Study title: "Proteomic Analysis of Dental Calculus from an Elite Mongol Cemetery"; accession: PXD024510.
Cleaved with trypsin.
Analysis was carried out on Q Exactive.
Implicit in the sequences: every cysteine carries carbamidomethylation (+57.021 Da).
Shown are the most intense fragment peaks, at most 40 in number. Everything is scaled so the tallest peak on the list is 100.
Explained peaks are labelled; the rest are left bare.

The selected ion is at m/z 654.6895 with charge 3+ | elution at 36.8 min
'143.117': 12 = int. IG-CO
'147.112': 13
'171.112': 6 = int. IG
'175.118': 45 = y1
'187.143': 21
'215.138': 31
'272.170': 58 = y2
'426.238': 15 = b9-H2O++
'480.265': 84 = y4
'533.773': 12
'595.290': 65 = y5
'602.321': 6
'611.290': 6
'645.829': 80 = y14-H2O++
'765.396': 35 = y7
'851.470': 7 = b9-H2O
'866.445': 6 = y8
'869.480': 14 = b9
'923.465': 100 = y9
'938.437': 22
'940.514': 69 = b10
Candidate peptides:
1) ARELAIGGTAVGTGLN[Deamidated]AHPR (90%)
Mods: deamidation on N16 | Chemical formula: C83H140N28O27 | Precursor mass error: +1.2 ppm | Intensity explained: 84% | Backbone bonds with an ion: 9 of 19 | Neutral mass: 1961.047 Da